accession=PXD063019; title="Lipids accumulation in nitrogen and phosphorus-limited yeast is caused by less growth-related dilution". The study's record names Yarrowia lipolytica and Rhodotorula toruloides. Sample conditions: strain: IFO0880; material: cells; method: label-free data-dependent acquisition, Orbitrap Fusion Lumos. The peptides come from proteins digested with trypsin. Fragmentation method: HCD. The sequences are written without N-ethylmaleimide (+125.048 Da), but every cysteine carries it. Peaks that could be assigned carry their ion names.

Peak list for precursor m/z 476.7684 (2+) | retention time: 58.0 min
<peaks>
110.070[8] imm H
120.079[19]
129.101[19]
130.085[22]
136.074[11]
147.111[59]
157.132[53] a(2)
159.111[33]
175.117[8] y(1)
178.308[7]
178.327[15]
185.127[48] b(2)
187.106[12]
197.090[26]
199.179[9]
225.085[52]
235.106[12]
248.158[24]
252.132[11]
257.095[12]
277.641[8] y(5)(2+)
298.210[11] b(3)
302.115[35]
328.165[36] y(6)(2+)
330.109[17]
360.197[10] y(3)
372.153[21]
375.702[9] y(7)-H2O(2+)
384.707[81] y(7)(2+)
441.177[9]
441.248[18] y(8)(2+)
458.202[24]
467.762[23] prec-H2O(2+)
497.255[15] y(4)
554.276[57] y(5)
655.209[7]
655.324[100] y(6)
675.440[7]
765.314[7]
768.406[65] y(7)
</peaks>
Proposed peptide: ALLTGHANR
Confidence in the match: confident, 99%
Molecular formula: C40H69N15O12 | Precursor error: -2.9 ppm | Explained intensity: 54% | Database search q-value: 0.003 | Termini: one end was not made by the enzyme